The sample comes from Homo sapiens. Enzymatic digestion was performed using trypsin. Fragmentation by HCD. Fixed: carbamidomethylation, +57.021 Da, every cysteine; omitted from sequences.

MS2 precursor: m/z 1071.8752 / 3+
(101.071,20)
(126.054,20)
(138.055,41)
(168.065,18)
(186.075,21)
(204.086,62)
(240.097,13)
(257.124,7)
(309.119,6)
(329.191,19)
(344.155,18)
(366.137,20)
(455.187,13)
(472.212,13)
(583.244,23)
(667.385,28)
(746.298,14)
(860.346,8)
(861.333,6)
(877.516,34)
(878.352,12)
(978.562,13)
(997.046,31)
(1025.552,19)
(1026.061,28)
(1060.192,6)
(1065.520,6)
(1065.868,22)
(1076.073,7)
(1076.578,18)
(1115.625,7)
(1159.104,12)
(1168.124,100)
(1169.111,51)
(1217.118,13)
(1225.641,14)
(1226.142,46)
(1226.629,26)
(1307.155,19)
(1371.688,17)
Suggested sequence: QSQQQYDPSTGPPVQNAASLHTPLPQLPGR at M+1, 90%
Modifications: none | Chemical formula: C139H218N42O46 | Theoretical neutral mass: 3211.6010 Da | Share of listed intensity explained: 66% | Backbone bonds with an ion: 13 of 29 | Precursor neutral mass: 3212.604 Da (M+1 peak)
Assignments: 329.191: y3; 667.385: y6; 877.516: y8; 978.562: y9; 1115.625: y10; 997.046: y19(2+); 1025.552: y20(2+); 1076.073: y21(2+); 1168.124: y23(2+); 1225.641: y24(2+); 1307.155: y25(2+); 344.155: b3; 472.212: b4; 878.352: b7; 1159.104: y23-H2O(2+); 1217.118: y24-NH3(2+); 455.187: b4-NH3; 583.244: b5-NH3; 746.298: b6-NH3; 860.346: b7-H2O; 861.333: b7-NH3; 101.071: a1; 1065.520: precursor-H2O(3+); 1065.868: precursor-NH3(3+); 257.124: int QQ; 1026.061: y20(2+) 13C; 1076.578: y21(2+) 13C; 1226.142: y24(2+) 13C